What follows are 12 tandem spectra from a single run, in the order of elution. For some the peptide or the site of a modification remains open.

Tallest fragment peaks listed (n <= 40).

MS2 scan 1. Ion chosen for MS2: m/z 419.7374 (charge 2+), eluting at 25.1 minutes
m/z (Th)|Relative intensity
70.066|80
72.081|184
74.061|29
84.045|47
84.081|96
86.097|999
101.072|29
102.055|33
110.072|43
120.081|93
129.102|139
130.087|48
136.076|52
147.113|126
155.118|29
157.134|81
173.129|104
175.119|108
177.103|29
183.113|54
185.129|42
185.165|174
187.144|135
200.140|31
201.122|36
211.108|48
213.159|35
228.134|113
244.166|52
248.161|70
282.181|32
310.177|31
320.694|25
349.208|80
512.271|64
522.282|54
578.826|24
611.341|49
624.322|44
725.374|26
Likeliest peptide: LNVYTTK
Probability: 0.99
Matched peaks: 147.113 [y(1)+]; 248.161 [y(2)+]; 349.208 [y(3)+]; 512.271 [y(4)+]; 611.341 [y(5)+]; 725.374 [y(6)+]; 228.134 [b(2)+]; 129.102 [y(1)-H2O+]; 130.087 [y(1)-NH3+]; 211.108 [b(2)-NH3+]; 310.177 [b(3)-NH3+]; 200.140 [a(2)+]; 72.081 [imm V]; 74.061 [imm T]; 84.081 [imm K-NH3]; 86.097 [imm L/I]; 136.076 [imm Y]

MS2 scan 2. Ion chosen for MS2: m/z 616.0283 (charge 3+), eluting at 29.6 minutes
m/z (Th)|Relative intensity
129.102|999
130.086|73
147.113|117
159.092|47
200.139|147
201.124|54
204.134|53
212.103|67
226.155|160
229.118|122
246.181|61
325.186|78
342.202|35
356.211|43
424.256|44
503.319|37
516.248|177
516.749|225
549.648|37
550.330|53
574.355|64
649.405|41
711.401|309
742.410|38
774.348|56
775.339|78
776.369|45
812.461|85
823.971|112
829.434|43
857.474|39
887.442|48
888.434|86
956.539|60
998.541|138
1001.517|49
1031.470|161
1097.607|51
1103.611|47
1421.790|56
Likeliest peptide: AKPKPNIVWTHAGTVVK
Probability: 0.99
Matched peaks: 147.113 [y(1)+]; 246.181 [y(2)+]; 503.319 [y(5)+]; 574.355 [y(6)+]; 356.211 [y(7)++]; 812.461 [y(8)+]; 998.541 [y(9)+]; 1097.607 [y(10)+]; 1421.790 [y(13)+]; 823.971 [y(15)++]; 549.648 [y(15)+++]; 200.139 [b(2)+]; 129.102 [y(1)-H2O+]; 130.086 [y(1)-NH3+]; 742.410 [b(14)-H2O++]; 325.186 [int PNI]; 424.256 [int PNIV]; 550.330 [int PKPNI]; 649.405 [int PKPNIV]; 159.092 [imm W]

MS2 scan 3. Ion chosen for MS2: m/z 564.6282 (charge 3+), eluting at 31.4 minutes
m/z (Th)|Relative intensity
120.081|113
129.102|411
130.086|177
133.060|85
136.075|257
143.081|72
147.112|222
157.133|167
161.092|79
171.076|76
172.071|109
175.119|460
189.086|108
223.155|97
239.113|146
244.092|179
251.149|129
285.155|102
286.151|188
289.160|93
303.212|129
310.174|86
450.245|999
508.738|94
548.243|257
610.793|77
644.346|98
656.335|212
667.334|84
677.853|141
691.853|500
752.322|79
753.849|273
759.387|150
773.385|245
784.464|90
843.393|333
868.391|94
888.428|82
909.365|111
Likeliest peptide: RLENEREELAAAYK
Probability: 0.60
Next best: other, 0.40
Matched peaks: 147.112 [y(1)+]; 310.174 [y(2)+]; 656.335 [b(11)++]; 691.853 [b(12)++]; 773.385 [b(13)++]; 129.102 [y(1)-H2O+]; 130.086 [y(1)-NH3+]; 759.387 [y(13)-H2O++]; 136.075 [imm Y]

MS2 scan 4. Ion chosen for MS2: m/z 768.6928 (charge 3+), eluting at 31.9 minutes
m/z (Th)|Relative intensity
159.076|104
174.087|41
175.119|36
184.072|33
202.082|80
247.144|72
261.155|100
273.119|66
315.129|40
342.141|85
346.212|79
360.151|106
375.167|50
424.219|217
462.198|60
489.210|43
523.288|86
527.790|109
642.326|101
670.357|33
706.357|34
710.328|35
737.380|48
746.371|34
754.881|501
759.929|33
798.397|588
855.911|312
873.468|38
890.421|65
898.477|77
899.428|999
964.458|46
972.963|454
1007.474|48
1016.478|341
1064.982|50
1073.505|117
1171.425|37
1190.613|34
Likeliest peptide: SANSFSDSPQGGDRPPLSSQGGR
Probability: 0.99
Matched peaks: 175.119 [y(1)+]; 898.477 [y(9)+]; 527.790 [y(10)++]; 642.326 [y(13)++]; 706.357 [y(14)++]; 754.881 [y(15)++]; 798.397 [y(16)++]; 855.911 [y(17)++]; 899.428 [y(18)++]; 972.963 [y(19)++]; 1016.478 [y(20)++]; 1073.505 [y(21)++]; 159.076 [b(2)+]; 273.119 [b(3)+]; 360.151 [b(4)+]; 746.371 [y(15)-NH3++]; 890.421 [y(18)-H2O++]; 1007.474 [y(20)-H2O++]; 1064.982 [y(21)-NH3++]; 342.141 [b(4)-H2O+]; 489.210 [b(5)-H2O+]; 174.087 [int NS-CO]; 184.072 [int NS-H2O]; 202.082 [int NS]

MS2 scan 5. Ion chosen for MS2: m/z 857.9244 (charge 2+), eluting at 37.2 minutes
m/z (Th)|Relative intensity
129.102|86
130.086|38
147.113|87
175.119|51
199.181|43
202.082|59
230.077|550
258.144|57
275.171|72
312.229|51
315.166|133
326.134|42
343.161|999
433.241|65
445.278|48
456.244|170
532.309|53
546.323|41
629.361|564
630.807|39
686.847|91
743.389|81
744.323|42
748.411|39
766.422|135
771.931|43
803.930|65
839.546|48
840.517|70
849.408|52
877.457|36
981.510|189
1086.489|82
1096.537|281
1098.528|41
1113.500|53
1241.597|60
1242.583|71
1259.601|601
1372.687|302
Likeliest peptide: NDIIYDSQHPSGLQK
Probability: 0.99
Matched peaks: 147.113 [y(1)+]; 275.171 [y(2)+]; 445.278 [y(4)+]; 532.309 [y(5)+]; 629.361 [y(6)+]; 766.422 [y(7)+]; 981.510 [y(9)+]; 1096.537 [y(10)+]; 1259.601 [y(11)+]; 1372.687 [y(12)+]; 686.847 [y(12)++]; 743.389 [y(13)++]; 230.077 [b(2)+]; 343.161 [b(3)+]; 456.244 [b(4)+]; 1086.489 [b(9)+]; 129.102 [y(1)-H2O+]; 130.086 [y(1)-NH3+]; 258.144 [y(2)-NH3+]; 748.411 [y(7)-H2O+]; 877.457 [y(8)-NH3+]; 1241.597 [y(11)-H2O+]; 1242.583 [y(11)-NH3+]; 326.134 [b(3)-NH3+]; 202.082 [a(2)+]; 315.166 [a(3)+]; 849.408 [precursor-NH3++]

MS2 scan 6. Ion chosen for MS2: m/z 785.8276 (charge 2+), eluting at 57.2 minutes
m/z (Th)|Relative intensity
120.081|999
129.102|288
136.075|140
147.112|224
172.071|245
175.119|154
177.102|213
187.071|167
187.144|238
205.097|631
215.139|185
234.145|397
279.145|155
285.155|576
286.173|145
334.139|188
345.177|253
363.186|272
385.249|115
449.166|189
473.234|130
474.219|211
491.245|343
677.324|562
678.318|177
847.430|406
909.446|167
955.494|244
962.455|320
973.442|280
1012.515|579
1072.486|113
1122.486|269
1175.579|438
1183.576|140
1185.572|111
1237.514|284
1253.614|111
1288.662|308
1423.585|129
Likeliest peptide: FGEDC(+57.02)DGLWQESK
Probability: 0.99
Matched peaks: 147.112 [y(1)+]; 234.145 [y(2)+]; 363.186 [y(3)+]; 491.245 [y(4)+]; 677.324 [y(5)+]; 847.430 [y(7)+]; 962.455 [y(8)+]; 1122.486 [y(9)+]; 1237.514 [y(10)+]; 1423.585 [y(12)+]; 205.097 [b(2)+]; 334.139 [b(3)+]; 449.166 [b(4)+]; 129.102 [y(1)-H2O+]; 345.177 [y(3)-H2O+]; 473.234 [y(4)-H2O+]; 474.219 [y(4)-NH3+]; 177.102 [a(2)+]; 187.071 [int GE]; 120.081 [imm F]

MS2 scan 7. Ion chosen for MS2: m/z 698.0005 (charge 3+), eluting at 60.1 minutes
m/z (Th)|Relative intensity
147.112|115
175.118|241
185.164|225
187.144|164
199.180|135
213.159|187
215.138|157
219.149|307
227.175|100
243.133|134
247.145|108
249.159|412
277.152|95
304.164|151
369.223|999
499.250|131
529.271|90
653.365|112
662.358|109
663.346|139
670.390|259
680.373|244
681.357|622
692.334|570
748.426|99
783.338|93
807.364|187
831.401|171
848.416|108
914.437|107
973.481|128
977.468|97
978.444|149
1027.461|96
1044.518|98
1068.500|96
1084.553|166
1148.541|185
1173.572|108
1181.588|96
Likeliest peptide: YIEAAEELEAYQQAAHQK
Probability: 0.90
Matched peaks: 147.112 [y(1)+]; 973.481 [y(8)+]; 1044.518 [y(9)+]; 277.152 [b(2)+]; 249.159 [a(2)+]

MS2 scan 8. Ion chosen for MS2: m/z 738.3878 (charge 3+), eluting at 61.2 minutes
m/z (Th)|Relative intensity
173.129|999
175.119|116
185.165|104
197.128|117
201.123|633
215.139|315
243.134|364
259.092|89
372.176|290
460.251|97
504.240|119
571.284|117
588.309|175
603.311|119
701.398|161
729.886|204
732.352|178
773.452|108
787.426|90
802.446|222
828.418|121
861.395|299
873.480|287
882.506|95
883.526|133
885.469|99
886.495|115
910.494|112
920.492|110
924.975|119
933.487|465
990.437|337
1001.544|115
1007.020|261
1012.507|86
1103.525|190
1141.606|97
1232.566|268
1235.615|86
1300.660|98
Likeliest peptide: TVFPLFAHNNAQATLQQNAK
Probability: 0.99
Matched peaks: 460.251 [y(4)+]; 588.309 [y(5)+]; 701.398 [y(6)+]; 802.446 [y(7)+]; 873.480 [y(8)+]; 1001.544 [y(9)+]; 1300.660 [y(12)+]; 828.418 [y(15)++]; 933.487 [y(17)++]; 1007.020 [y(18)++]; 201.123 [b(2)+]; 924.975 [y(17)-NH3++]; 173.129 [a(2)+]; 197.128 [int TL-H2O]; 215.139 [int TL]
Probably co-isolated: IEELEEEVEAER (2+), giving 175.119 [y(1)+]; 243.134 [b(2)+]; 372.176 [b(3)+]; 504.240 [y(4)+]; 603.311 [y(5)+]; 732.352 [y(6)+]; 861.395 [y(7)+]; 990.437 [y(8)+]; 1103.525 [y(9)+]; 1232.566 [y(10)+]

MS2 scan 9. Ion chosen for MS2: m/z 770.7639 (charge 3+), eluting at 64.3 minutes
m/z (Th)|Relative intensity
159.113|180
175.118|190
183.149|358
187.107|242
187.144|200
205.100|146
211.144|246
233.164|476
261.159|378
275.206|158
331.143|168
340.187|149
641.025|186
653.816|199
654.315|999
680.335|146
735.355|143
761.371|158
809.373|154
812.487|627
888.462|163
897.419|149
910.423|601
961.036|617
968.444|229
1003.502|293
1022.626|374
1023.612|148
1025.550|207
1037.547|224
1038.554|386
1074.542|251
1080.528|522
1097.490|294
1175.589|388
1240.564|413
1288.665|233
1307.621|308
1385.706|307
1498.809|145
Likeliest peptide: KIIAESGLPILTANDLDEAAKK
Probability: 0.90
Matched peaks: 275.206 [y(2)+]; 1003.502 [y(9)+]; 1074.542 [y(10)+]; 1175.589 [y(11)+]; 1288.665 [y(12)+]; 1498.809 [y(14)+]; 812.487 [b(8)+]; 1022.626 [b(10)+]

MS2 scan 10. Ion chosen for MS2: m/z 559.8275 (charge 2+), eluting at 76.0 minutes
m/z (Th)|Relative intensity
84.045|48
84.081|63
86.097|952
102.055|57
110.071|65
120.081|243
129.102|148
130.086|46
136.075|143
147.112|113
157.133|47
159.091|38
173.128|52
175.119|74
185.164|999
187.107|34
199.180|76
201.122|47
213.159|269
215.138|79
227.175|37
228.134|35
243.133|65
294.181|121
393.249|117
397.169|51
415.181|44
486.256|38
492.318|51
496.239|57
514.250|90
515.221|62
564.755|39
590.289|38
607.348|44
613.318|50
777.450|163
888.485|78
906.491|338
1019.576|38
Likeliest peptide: VIEGLDVVFK
Probability: 0.99
Matched peaks: 147.112 [y(1)+]; 294.181 [y(2)+]; 393.249 [y(3)+]; 492.318 [y(4)+]; 607.348 [y(5)+]; 777.450 [y(7)+]; 906.491 [y(8)+]; 1019.576 [y(9)+]; 213.159 [b(2)+]; 129.102 [y(1)-H2O+]; 130.086 [y(1)-NH3+]; 888.485 [y(8)-H2O+]; 185.164 [a(2)+]; 215.138 [int IE-CO]; 243.133 [int IE]; 415.181 [int EGLD]; 84.045 [imm E-H2O]; 84.081 [imm K-NH3]; 86.097 [imm L/I]; 102.055 [imm E]; 120.081 [imm F]

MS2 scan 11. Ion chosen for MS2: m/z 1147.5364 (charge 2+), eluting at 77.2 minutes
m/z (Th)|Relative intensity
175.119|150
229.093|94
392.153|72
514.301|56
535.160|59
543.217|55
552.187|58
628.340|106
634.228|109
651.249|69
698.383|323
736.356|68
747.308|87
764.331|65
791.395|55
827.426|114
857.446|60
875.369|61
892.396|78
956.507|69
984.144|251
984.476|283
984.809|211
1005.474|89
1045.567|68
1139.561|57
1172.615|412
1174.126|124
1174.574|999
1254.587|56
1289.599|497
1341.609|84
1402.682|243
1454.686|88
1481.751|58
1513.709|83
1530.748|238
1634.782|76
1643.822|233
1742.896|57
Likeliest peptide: NGGYC(+57.02)VLQIDPSYEPSPIER
Probability: 0.99
Matched peaks: 175.119 [y(1)+]; 514.301 [y(4)+]; 698.383 [y(6)+]; 827.426 [y(7)+]; 1174.574 [y(10)+]; 1289.599 [y(11)+]; 1402.682 [y(12)+]; 1530.748 [y(13)+]; 1643.822 [y(14)+]; 1742.896 [y(15)+]; 229.093 [b(3)+]; 392.153 [b(4)+]; 552.187 [b(5)+]; 651.249 [b(6)+]; 764.331 [b(7)+]; 892.396 [b(8)+]; 1005.474 [b(9)+]; 1513.709 [y(13)-NH3+]; 535.160 [b(5)-NH3+]; 634.228 [b(6)-NH3+]; 747.308 [b(7)-NH3+]; 875.369 [b(8)-NH3+]

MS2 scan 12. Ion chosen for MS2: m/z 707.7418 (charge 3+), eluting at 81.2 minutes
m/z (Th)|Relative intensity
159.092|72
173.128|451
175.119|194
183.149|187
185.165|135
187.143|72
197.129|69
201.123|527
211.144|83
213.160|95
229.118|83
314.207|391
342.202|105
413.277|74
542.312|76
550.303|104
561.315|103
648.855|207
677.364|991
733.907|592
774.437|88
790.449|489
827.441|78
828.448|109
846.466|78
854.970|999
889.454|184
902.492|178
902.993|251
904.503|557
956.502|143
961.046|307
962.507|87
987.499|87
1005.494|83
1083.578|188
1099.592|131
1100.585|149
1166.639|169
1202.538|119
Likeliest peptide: SLLVELLGGRPQVNEEVLR
Probability: 0.99
Matched peaks: 175.119 [y(1)+]; 1083.578 [y(9)+]; 648.855 [y(11)++]; 677.364 [y(12)++]; 733.907 [y(13)++]; 790.449 [y(14)++]; 854.970 [y(15)++]; 904.503 [y(16)++]; 961.046 [y(17)++]; 201.123 [b(2)+]; 314.207 [b(3)+]; 413.277 [b(4)+]; 173.128 [a(2)+]; 185.165 [int LV-CO]; 213.160 [int LV]; 229.118 [int VE]; 342.202 [int LVE]

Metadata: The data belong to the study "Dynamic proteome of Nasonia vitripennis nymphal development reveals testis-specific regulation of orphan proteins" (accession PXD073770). The sample was sourced from Nasonia vitripennis. Proteins were subjected to digestion with trypsin. For these measurements the instrument was Q Exactive HF.